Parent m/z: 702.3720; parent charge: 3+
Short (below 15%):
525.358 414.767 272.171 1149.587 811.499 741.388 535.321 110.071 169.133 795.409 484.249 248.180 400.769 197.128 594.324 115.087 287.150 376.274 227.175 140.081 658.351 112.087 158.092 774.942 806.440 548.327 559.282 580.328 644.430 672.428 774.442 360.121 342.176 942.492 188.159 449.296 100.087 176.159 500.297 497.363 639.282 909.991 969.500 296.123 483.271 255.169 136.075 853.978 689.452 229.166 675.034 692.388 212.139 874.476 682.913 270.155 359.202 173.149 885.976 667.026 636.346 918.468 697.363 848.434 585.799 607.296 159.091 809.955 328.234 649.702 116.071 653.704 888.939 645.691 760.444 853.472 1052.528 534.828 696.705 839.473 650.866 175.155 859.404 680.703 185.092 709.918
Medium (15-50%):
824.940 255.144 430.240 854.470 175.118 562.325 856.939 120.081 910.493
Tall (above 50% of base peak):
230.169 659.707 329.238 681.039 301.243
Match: [TMT6plex]-VPVFRPM[Oxidation]DLM[Oxidation]VEASPR - 0.99
Theoretical neutral mass: 2104.1012 Da
Mass error: -3.3 ppm
Source protein: Serine/threonine-protein phosphatase 2A 55 kDa regulatory subunit B alpha isoform (Ppp2r2a, Q6P1F6)
Protein positions: 154-169
Organism: Mus musculus
Residues the ladder does not order: P2-V3, P6-D8
Identified fragments:
112.09 imm(R-NH3)
120.08 imm(F)
158.09 y1-NH3
175.12 y1
230.17 whole tag
255.14 y2-NH3
272.17 y2
301.24 a1
329.24 b1
342.18 y3-NH3
359.20 y3
360.12 internal PM[Oxidation]D
414.77 b5 2+
430.24 y4
497.36 a3
500.30 internal PVFR
525.36 b3
559.28 y5
594.32 b8 2+
644.43 a4
650.87 b9 2+
658.35 y6
672.43 b4
681.04 precursor-CH4SO 3+
741.39 y7-CH4SO
811.50 b5-NH3
854.47 y8-CH4SO
856.94 y15-CH4SO 2+
888.94 y15 2+
918.47 y8
969.50 y9-CH4SO

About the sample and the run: Derived from Mus musculus. Recorded for this sample: material: CD4+ T cell blasts; extract: streptavidin affinity purification; mixed: p110δ-AviTag vs control pull-down, unstimulated vs TCR-stimulated. The protease used was trypsin. Mass spectrometer Q Exactive Plus, fragmentation HCD.